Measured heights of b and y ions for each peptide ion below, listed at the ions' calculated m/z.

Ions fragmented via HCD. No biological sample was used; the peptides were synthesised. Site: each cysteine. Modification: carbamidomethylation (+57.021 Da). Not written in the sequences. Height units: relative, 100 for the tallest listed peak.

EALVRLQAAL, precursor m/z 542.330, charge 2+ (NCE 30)
954.609; I=9 [y9]
952.557; I=62 [b9]
883.572; I=61 [y8]
881.520; I=70 [b8]
810.483; I=50 [b7]
770.488; I=63 [y7]
682.425; I=18 [b6]
671.420; I=54 [y6]
569.341; I=16 [b5]
476.782; I=6 [b9^2]
441.264; I=34 [b8^2]
405.745; I=12 [b7^2]
402.235; I=4 [y4]
314.171; I=21 [b3]
274.176; I=15 [y3]
203.139; I=87 [y2]
201.087; I=59 [b2]
132.102; I=100 [y1]

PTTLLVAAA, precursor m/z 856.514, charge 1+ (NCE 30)
767.466; I=16 [b8]
696.429; I=28 [b7]
625.392; I=40 [b6]
526.324; I=95 [b5]
413.239; I=100 [b4]
300.155; I=48 [b3]
199.108; I=28 [b2]
161.092; I=3 [y2]

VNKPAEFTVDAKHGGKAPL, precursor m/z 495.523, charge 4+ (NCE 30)
993.548; I=5 [y10]
887.462; I=4 [b8]
878.521; I=4 [y9]
819.436; I=55 [y16^2]
807.484; I=4 [y8]
786.414; I=8 [b7]
770.910; I=4 [y15^2]
735.391; I=7 [y14^2]
679.389; I=18 [y7]
670.870; I=26 [y13^2]
639.346; I=23 [b6]
627.339; I=41 [y18^3]
616.664; I=6 [b18^3]
597.336; I=59 [y12^2]
589.325; I=24 [y17^3]
546.812; I=63 [y11^2]
546.626; I=17 [y16^3]
542.330; I=14 [y6]
497.277; I=54 [y10^2]
447.582; I=9 [y13^3]
444.235; I=5 [b8^2]
439.764; I=26 [y9^2]
404.245; I=3 [y8^2]
398.559; I=6 [y12^3]
393.711; I=3 [b7^2]
364.877; I=7 [y11^3]
342.214; I=2 [b3]
340.198; I=30 [y7^2]
320.177; I=6 [b6^2]
300.192; I=14 [y3]
229.155; I=100 [y2]
214.119; I=12 [b2]
132.102; I=26 [y1]

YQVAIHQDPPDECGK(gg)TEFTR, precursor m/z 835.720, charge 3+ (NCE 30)
1550.690; I=12 [y12]
1453.638; I=4 [y11]
1393.638; I=2 [b12]
1356.585; I=5 [y10]
1264.596; I=3 [b11]
1241.558; I=6 [y9]
1112.515; I=11 [y8]
1107.516; I=14 [y18^2]
1057.982; I=5 [y17^2]
1052.516; I=4 [b9]
965.921; I=12 [y15^2]
955.463; I=48 [b8]
952.485; I=20 [y7]
895.463; I=5 [y6]
840.436; I=6 [b7]
777.338; I=14 [b13^2]
775.849; I=100 [y12^2]
727.322; I=13 [y11^2]
712.378; I=7 [b6]
697.323; I=2 [b12^2]
678.796; I=2 [y10^2]
653.325; I=28 [y5]
621.283; I=3 [y9^2]
575.319; I=4 [b5]
556.761; I=5 [y8^2]
552.278; I=8 [y4]
478.235; I=5 [b8^2]
476.746; I=3 [y7^2]
462.235; I=9 [b4]
448.235; I=2 [y6^2]
423.235; I=8 [y3]
391.198; I=11 [b3]
292.129; I=44 [b2]
276.167; I=6 [y2]
175.119; I=5 [y1]